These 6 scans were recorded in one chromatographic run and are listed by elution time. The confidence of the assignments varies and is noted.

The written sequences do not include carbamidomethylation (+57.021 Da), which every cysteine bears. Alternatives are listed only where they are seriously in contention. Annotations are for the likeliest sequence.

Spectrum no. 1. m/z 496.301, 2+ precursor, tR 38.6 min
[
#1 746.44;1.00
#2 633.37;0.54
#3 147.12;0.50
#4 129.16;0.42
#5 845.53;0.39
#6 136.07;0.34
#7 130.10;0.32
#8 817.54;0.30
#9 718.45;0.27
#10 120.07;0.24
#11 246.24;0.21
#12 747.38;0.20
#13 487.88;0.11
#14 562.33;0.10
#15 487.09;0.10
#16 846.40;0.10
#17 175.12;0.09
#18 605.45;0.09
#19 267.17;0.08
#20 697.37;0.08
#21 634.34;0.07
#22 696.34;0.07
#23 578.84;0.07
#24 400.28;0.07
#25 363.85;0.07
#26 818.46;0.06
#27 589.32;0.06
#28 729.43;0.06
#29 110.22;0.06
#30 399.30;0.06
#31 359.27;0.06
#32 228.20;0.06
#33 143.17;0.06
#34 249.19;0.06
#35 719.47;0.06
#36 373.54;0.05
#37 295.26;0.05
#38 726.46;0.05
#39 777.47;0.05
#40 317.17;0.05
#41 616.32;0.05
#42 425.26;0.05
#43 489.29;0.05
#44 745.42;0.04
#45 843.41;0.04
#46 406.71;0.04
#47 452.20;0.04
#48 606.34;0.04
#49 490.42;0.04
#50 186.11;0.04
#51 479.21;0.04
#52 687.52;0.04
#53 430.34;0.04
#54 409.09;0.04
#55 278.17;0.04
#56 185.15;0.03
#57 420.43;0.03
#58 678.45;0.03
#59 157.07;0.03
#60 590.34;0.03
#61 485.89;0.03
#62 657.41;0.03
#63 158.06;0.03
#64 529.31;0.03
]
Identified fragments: 147.12 -> y1; 246.24 -> y2; 359.27 -> y3; 430.34 -> y4; 399.30 -> b3; 562.33 -> b4; 633.37 -> b5; 746.44 -> b6; 845.53 -> b7; 228.20 -> y2-H2O; 616.32 -> b5-NH3; 729.43 -> b6-NH3; 129.16 -> a1; 605.45 -> a5; 718.45 -> a6; 817.54 -> y7-H2O or a7; 487.09 -> prec-H2O++; 136.07 -> immonium Y; 634.34 -> b5 M+1; 747.38 -> b6 M+1; 846.40 -> b7 M+1
Sequence: RLEYALVK, good

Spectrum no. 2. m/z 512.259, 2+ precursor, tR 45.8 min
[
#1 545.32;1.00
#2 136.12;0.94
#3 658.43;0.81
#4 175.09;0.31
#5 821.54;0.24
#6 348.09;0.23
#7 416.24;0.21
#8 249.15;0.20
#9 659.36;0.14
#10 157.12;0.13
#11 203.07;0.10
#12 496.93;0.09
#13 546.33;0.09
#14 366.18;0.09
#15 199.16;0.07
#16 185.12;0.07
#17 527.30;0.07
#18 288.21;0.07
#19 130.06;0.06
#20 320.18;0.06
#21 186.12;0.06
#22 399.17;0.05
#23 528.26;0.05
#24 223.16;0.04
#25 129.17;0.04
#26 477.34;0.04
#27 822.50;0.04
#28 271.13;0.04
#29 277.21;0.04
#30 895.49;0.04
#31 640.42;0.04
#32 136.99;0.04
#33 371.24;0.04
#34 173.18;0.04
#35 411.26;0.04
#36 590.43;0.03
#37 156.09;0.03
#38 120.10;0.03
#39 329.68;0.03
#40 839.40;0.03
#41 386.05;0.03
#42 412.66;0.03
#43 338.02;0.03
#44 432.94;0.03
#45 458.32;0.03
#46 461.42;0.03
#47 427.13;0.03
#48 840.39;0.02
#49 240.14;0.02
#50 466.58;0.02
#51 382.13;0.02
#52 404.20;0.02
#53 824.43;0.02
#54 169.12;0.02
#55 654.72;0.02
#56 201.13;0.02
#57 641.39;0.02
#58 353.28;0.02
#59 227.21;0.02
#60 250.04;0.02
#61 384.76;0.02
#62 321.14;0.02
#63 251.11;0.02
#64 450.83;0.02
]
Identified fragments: 288.21 -> y2; 416.24 -> y3; 545.32 -> y4; 658.43 -> y5; 821.54 -> y6; 411.26 -> y6++; 203.07 -> b2; 366.18 -> b3; 157.12 -> y1-H2O; 527.30 -> y4-H2O; 640.42 -> y5-H2O; 185.12 -> b2-H2O; 348.09 -> b3-H2O; 175.09 -> y1 or a2; 136.12 -> immonium Y; 546.33 -> y4 M+1; 659.36 -> y5 M+1; 822.50 -> y6 M+1
Sequence: DSYIEQLR, firm

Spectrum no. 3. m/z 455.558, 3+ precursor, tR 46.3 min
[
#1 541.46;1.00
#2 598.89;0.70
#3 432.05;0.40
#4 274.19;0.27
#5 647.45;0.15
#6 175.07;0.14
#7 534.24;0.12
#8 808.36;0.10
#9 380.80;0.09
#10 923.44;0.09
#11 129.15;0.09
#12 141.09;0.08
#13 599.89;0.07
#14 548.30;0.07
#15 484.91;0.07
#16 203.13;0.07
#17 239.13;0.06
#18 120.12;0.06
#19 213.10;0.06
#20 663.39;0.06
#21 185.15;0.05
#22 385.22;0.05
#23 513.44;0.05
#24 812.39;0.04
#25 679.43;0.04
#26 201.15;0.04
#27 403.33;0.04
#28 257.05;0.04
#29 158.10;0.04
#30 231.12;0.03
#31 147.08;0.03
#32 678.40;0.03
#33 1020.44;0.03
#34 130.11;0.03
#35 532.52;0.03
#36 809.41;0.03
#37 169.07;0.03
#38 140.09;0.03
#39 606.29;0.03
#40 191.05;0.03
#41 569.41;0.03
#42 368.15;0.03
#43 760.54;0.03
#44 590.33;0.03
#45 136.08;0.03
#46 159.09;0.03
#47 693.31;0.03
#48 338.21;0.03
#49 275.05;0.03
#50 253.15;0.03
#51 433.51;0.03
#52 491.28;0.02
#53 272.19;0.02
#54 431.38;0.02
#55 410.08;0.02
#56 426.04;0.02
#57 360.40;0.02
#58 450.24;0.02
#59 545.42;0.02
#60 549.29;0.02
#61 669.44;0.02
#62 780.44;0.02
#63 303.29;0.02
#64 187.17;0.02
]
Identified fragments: 175.07 -> y1; 274.19 -> y2; 403.33 -> y3; 534.24 -> y4; 812.39 -> y6; 484.91 -> y7++; 541.46 -> y8++; 598.89 -> y9++; 647.45 -> y10++; 432.05 -> y10+++; 169.07 -> b2; 158.10 -> y1-NH3; 385.22 -> y3-H2O; 141.09 -> a2; 136.08 -> immonium Y
Sequence: APDIRYDMEVR, firm

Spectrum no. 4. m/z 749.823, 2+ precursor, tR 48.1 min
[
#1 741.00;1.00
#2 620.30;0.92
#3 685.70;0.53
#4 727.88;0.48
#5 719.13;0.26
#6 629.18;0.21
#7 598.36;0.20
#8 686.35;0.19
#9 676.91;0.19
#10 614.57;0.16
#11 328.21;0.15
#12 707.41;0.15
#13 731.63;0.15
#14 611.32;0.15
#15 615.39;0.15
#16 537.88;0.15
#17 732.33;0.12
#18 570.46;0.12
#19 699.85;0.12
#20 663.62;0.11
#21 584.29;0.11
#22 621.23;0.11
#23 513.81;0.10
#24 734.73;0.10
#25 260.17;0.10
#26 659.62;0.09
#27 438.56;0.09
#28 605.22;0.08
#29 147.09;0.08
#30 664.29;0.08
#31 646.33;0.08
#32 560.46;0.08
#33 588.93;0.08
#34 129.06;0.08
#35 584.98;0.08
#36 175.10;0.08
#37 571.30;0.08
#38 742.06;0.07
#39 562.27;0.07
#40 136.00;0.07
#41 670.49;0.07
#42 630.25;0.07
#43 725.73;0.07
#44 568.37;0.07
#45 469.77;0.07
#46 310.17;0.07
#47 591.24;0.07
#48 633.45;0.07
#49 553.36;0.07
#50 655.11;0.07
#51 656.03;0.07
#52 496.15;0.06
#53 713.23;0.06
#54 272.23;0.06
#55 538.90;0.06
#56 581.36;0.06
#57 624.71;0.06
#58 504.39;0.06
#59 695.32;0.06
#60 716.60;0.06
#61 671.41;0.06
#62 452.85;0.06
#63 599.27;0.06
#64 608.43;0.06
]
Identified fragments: none made
Sequence: no reliable match

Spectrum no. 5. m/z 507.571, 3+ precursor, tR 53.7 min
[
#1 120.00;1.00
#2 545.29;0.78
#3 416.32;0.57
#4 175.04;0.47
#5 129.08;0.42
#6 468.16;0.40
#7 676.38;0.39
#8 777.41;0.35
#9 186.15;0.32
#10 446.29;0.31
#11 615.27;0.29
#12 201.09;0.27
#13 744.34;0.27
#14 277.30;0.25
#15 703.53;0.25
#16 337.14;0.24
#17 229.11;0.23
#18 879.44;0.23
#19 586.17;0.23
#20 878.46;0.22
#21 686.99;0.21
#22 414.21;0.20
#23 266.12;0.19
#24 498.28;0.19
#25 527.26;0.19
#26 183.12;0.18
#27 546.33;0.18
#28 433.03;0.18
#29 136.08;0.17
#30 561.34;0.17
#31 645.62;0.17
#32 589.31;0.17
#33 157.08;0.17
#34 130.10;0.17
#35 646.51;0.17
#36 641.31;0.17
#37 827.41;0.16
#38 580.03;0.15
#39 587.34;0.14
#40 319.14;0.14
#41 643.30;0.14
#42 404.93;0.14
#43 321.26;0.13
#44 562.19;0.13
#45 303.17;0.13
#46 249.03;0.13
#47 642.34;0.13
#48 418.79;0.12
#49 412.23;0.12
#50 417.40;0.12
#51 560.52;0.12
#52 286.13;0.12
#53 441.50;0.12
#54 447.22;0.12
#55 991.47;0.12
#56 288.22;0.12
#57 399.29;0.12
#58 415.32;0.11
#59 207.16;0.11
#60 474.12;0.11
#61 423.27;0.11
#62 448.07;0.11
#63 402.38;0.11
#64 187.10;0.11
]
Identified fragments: 175.04 -> y1; 303.17 -> y2; 416.32 -> y3; 545.29 -> y4; 676.38 -> y5; 777.41 -> y6; 266.12 -> b2; 337.14 -> b3; 468.16 -> b4; 615.27 -> b5; 744.34 -> b6; 423.27 -> b7++; 157.08 -> y1-H2O; 286.13 -> y2-NH3; 319.14 -> b3-H2O; 414.21 -> b7-H2O++; 527.26 -> y8++ or y4-H2O; 120.00 -> immonium F; 417.40 -> y3 M+1; 546.33 -> y4 M+1
Sequence: HQAMFETMELQR, firm

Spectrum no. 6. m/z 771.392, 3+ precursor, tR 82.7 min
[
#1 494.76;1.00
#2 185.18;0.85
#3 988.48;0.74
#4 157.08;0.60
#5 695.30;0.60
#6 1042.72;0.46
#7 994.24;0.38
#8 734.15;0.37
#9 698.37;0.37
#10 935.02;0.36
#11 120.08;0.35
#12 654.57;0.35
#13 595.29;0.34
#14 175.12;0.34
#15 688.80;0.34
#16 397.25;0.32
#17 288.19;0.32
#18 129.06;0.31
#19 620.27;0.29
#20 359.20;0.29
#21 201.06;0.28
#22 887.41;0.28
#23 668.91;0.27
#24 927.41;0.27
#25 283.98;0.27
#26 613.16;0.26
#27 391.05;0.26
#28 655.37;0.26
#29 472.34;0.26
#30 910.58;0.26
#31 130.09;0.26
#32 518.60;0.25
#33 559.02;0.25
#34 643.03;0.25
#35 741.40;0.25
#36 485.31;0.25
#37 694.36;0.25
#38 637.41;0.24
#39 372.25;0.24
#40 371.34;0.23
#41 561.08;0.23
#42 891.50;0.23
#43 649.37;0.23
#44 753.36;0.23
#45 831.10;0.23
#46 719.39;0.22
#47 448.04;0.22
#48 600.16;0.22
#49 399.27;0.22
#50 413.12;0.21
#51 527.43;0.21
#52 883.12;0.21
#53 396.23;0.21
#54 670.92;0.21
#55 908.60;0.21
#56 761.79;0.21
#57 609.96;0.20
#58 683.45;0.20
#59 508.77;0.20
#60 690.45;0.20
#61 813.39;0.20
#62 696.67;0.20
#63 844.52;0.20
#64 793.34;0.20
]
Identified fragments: none made
Sequence: no confident match

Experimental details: The study's record names Rhizobium sp. Leaf68 and Sphingomonas sp. Leaf257. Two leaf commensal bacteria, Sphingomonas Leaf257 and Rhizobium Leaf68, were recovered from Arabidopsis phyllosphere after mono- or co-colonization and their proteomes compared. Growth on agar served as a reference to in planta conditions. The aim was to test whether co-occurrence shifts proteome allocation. Digestion of the proteins employed trypsin. Acquired on Orbitrap Fusion with HCD. Fragment masses are of low resolution, good to about 0.5 m/z.